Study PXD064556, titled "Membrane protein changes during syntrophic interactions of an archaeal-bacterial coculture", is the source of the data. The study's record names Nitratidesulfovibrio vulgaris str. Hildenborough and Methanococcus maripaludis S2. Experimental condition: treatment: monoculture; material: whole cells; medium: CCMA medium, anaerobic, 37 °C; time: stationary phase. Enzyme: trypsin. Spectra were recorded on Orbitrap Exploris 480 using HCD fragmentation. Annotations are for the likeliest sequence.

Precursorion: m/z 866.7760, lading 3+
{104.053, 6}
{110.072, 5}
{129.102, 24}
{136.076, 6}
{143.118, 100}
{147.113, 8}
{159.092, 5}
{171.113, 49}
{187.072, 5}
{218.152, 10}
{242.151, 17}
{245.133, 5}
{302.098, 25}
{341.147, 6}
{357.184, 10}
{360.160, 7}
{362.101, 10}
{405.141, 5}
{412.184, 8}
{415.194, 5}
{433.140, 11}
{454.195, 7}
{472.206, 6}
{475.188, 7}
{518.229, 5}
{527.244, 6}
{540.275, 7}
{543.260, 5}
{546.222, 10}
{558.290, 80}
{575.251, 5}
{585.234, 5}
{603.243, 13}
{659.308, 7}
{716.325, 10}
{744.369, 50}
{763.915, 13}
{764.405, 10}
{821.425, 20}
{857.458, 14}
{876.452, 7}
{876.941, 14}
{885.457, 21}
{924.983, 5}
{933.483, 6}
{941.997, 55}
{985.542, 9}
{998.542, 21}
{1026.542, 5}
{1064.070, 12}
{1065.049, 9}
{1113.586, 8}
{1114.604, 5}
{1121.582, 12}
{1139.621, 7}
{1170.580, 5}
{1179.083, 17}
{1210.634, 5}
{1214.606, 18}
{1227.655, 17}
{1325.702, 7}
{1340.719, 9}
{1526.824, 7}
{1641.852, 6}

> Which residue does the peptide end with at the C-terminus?
Lysine, K.

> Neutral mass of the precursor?
Using (m/z − 1.00728) × 3, the mass is 2597.306 Da.

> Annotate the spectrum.
147.11 is y1, 218.15 is y2, 558.29 is y5, 744.37 is y6, 857.46 is y7, 985.54 is y8, 1227.66 is y10, 1340.72 is y11, 1526.82 is y12, 763.92 is y12^2+, 1641.85 is y13, 821.43 is y13^2+, 885.46 is y14^2+, 942.00 is y15^2+, 998.54 is y16^2+, 1064.07 is y17^2+, 1121.58 is y18^2+, 1179.08 is y19^2+, 1214.61 is y20^2+, 171.11 is b2, 242.15 is b3, 357.18 is b4, 472.21 is b5, 603.24 is b6, 716.33 is b7, 129.10 is y1-18, 540.28 is y5-18, 1210.63 is y10-17, 876.45 is y14-18^2+, 876.94 is y14-17^2+, 933.48 is y15-17^2+, 1170.58 is y19-17^2+, 454.20 is b5-18, 585.23 is b6-18, 143.12 is a2, 575.25 is a6, 187.07 is internal AD, 245.13 is internal MI, 302.10 is internal ADD, 341.15 is internal PNE, 360.16 is internal DMI, 362.10 is internal DDM, 412.18 is internal PNEA, 433.14 is internal ADDM, 475.19 is internal DDMI, 543.26 is internal LQDW, 104.05 is imm. M, 159.09 is imm. W

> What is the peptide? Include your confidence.
GIADDMILQDWLNQKIWPNEAK
Reliability: confident, 99%
Close rivals: none in contention

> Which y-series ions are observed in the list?
y1, y2, y5, y6, y7, y8, y10, y11, y12, y13, y14, y15, y16, y17, y18, y19 and y20.

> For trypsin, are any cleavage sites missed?
1 skipped, after K15.

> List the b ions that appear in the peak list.
b2, b3, b4, b5, b6 and b7.

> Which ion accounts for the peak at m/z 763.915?
The ion y12^2+ gives the peak at m/z 763.915; it corresponds to the last 12 residues (WLNQKIWPNEAK), charge 2+.